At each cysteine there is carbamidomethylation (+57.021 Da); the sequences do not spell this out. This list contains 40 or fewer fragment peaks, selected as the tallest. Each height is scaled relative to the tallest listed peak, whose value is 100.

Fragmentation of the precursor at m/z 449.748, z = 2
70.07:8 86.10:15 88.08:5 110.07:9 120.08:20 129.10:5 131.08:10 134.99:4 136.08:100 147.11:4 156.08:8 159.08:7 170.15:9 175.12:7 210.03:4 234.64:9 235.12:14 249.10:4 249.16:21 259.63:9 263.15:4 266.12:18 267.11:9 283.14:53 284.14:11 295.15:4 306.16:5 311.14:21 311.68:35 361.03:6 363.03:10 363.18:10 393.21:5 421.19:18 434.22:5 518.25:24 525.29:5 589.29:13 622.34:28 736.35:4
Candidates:
- IYPGHGVR 0.98
PTMs: none | Chemical formula: C41H63N13O10 | Share of listed intensity explained: 44% | Cleavages seen: 5 of 7 | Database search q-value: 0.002 | Precursor neutral mass: 897.481 Da
Ions assigned:
y1	175.12
y4++	234.64
y5	525.29
y5++	263.15
y6	622.34
y6++	311.68
y7++	393.21
a2	249.16
Imm-P	70.07
Imm-L/I	86.10
Imm-H	110.07
Imm-Y	136.08

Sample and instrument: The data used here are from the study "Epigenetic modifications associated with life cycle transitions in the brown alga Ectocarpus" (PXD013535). Species sampled: Ectocarpus siliculosus. Conditions of this sample: strain: Ec32; material: histones from isolated nuclei; extract: acid-extracted histones, SDS-PAGE gel band, protease digest. Proteins were subjected to digestion with trypsin. The peptide ions were fragmented by HCD; the mass spectrometer was Q Exactive HF-X.